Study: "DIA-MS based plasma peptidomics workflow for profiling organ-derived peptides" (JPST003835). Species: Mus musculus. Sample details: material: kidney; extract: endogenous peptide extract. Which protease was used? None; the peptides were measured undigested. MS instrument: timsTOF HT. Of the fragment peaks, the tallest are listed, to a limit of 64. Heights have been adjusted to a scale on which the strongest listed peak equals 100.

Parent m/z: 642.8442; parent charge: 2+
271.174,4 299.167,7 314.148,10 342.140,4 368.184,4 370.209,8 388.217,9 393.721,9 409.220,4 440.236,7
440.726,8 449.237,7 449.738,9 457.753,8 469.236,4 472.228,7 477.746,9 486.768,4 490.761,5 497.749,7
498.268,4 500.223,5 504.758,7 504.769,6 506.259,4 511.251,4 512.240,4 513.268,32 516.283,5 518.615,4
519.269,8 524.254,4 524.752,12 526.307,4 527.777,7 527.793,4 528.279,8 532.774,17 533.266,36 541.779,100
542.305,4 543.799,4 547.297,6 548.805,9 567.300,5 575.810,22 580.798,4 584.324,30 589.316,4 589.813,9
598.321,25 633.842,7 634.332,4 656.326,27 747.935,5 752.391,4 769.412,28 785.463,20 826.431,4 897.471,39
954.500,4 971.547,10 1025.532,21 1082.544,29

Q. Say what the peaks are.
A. y4 388.217; y5 +Q 516.283; y7 +RL 785.463; y8 +W 971.547; b4 314.148; b5 +W 500.223; b6 +R 656.326; b7 +L 769.412; b8 +Q 897.471; b8 2+ 449.237; b9 +Q 1025.532; b9 2+ 513.268; b10 +G 1082.544; b10 2+ 541.779; b11 2+ +L 598.321; y4-H2O 370.209; y8-NH3 954.500; b7-NH3 752.391; b8-H2O 2+ 440.236; b8-NH3 2+ 440.726; b9-NH3 2+ 504.758; b10-H2O 2+ 532.774; b10-NH3 2+ 533.266; b11-H2O 2+ 589.316; b11-NH3 2+ 589.813; a5 472.228; p-H2O 2+ 633.842; p-NH3 2+ 634.332; int. RLQQ 526.307

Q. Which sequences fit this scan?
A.
#1 AGGQWRLQQGLA, high, 99%

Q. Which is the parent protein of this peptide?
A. Large ribosomal subunit protein mL52 (Mrpl52, Q9D0Y8), residues 22 to 33.

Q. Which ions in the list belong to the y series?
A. y4, y5, y7 and y8.

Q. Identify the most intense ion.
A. Peak m/z 541.779 -> b10 2+: the first 10 residues (AGGQWRLQQG), charge 2+.